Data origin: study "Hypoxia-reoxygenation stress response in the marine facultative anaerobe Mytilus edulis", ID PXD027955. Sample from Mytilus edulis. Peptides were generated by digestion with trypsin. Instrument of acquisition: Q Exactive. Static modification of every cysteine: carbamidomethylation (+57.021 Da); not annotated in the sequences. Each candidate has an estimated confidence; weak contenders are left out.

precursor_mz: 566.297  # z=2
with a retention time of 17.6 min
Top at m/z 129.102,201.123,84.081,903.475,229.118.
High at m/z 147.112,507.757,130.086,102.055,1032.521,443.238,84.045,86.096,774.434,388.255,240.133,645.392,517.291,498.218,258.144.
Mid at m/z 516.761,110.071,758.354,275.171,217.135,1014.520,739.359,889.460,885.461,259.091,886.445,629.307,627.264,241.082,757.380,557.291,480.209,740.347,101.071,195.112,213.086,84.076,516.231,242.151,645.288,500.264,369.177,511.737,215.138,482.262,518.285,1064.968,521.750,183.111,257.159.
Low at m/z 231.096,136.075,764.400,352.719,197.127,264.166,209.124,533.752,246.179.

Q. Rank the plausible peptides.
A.
#1 VEEEKELQK (prob. 0.99)

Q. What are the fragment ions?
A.
y1 147.112
y2 275.171
y3 388.255
y4 517.291
y5 645.392
y6 774.434
y7 903.475
y8 1032.521
y8^2 516.761
b2 229.118
y1-18 129.102
y1-17 130.086
y2-18 257.159
y2-17 258.144
y7-18 885.461
y7-17 886.445
y7-18^2 443.238
y8-18^2 507.757
a2 201.123
precursor-18^2 557.291
internal-EE-28 231.096
internal-EE-18 241.082
internal-LQ 242.151
internal-EE 259.091
internal-EEEK 516.231
E-18 immonium 84.045
K-17 immonium 84.081
L/I immonium 86.096
Q immonium 101.071
E immonium 102.055